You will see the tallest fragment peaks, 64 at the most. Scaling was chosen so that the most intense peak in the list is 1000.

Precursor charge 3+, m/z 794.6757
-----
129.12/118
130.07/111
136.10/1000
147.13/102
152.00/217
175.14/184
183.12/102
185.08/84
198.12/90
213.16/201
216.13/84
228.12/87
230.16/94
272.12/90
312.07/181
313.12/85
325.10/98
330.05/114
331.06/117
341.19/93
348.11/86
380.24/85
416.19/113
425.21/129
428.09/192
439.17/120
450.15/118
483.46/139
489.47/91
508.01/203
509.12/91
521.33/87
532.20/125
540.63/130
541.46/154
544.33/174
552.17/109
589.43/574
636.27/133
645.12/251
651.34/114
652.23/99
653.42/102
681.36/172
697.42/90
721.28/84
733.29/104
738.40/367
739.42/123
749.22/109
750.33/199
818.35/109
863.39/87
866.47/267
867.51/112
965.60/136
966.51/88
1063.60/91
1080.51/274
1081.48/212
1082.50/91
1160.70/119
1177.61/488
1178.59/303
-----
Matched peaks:
ion	m/z
y1	175.14
b2-H2O	198.12
b2	216.13
y2-H2O	228.12
y6 2+	341.19
y4	416.19
y9 2+	483.46
y5	544.33
y11 2+	589.43
b6-H3PO4	636.27
y6	681.36
y7	738.40
y7 isotope	739.42
y8	866.47
y8 isotope	867.51
y9	965.60
y9 isotope	966.51
y10	1080.51
y10 isotope	1081.48
y11	1177.61
y11 isotope	1178.59
Putative peptide: QSLS[Phospho]S[Phospho]ADNLEPDVQGHQVAAR
Confidence: 90%
Lower-ranked matches: QS[Phospho]LSS[Phospho]ADNLEPDVQGHQVAAR (confidence 5%)
Formula: C91H150N30O41P2
Error: +0.1 ppm
Matched intensity: 41%
Backbone bonds with an ion: 10 of 20
Source protein: Brefeldin A-inhibited guanine nucleotide-exchange protein 2 (Arfgef2, A2A5R2)
Location: 352-372
Precursor neutral mass: 2381.005 Da

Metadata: The sample comes from Mus musculus. The mass spectrometer was Orbitrap Fusion Lumos. Low-resolution MS/MS; allow 0.5 m/z on fragment masses.